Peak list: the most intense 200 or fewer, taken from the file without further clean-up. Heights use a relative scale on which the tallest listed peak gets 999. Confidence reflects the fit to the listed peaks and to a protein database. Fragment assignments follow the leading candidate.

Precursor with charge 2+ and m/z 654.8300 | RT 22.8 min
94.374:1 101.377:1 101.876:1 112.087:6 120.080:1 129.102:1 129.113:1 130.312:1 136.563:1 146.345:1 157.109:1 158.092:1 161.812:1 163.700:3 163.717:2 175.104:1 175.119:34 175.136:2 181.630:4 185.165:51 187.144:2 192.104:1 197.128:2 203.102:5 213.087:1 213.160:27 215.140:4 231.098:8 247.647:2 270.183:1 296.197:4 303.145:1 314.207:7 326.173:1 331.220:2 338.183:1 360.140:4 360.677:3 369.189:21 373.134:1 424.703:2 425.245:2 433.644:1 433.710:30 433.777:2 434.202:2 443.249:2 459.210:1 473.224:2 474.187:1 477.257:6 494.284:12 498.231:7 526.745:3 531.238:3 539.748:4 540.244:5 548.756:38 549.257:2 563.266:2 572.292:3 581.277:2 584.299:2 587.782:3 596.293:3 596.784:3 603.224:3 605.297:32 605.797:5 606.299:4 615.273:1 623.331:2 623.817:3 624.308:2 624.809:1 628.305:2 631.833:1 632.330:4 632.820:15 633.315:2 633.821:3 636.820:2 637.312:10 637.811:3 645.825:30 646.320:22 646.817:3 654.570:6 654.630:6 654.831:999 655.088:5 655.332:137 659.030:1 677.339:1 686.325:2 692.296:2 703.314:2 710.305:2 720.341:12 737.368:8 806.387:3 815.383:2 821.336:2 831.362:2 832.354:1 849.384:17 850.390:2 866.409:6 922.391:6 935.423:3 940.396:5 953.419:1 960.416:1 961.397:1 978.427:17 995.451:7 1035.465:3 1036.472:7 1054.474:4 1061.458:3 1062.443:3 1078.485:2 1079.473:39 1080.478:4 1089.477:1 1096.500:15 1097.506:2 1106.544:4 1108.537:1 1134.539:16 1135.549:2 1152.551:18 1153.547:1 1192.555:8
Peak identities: 175.119 y1 +R, 331.220 y2 +R, 494.284 y3 +Y, 623.331 y4 +E, 737.368 y5 +N, 369.189 y5^2+, 866.409 y6 +E, 433.710 y6^2+, 995.451 y7 +E, 498.231 y7^2+, 1096.500 y8 +T, 548.756 y8^2+, 605.297 y9^2+ +L, 213.160 b2 +VL, 314.207 b3 +T, 443.249 b4 +E, 572.292 b5 +E, 815.383 b7 +NE, 1134.539 b9 +YR, 157.109 y1-H2O, 158.092 y1-NH3, 477.257 y3-NH3, 720.341 y5-NH3, 360.677 y5-NH3^2+, 849.384 y6-NH3, 424.703 y6-H2O^2+, 1078.485 y8-H2O, 1079.473 y8-NH3, 539.748 y8-H2O^2+, 540.244 y8-NH3^2+, 1192.555 y9-NH3, 596.293 y9-H2O^2+, 596.784 y9-NH3^2+, 296.197 b3-H2O, 185.165 a2, 1106.544 a9, 645.825 precursor-H2O^2+, 654.831 precursor^2+, 187.144 int. LT-CO, 197.128 int. LT-H2O, 203.102 int. TE-CO, 213.087 int. TE-H2O, 215.140 int. LT, 231.098 int. TE, 360.140 int. TEE, 373.134 int. EEN, 473.224 int. LTEE, 112.087 imm R-NH3, 129.113 imm R, 549.257 y8^2+ isotope, 605.797 y9^2+ isotope, 606.299 y9^2+ 2nd isotope, 655.332 precursor^2+ isotope, 850.390 y6-NH3 isotope, 1080.478 y8-NH3 isotope, 1097.506 y8 isotope, 1135.549 b9 isotope
Assignment: VLTEENEYRR
Chance of being right: 0.99
Modified residues: none
Chemical formula: C55H89N17O20
Theoretical neutral mass: 1307.6470 Da
Error: -1.2 ppm
Share of listed intensity explained: 87%
Backbone bonds with an ion: 9 of 9
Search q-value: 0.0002
Stretches of unproven order: none

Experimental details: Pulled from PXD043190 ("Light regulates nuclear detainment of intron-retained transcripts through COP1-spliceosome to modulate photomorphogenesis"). The sample comes from Arabidopsis thaliana. The sample: genotype: DCS3 overexpression (HA tag); treatment: immunoprecipitation bait DCS3 (HA tag). Protease used: trypsin. MS2 spectra: HCD, acquired on Orbitrap Fusion.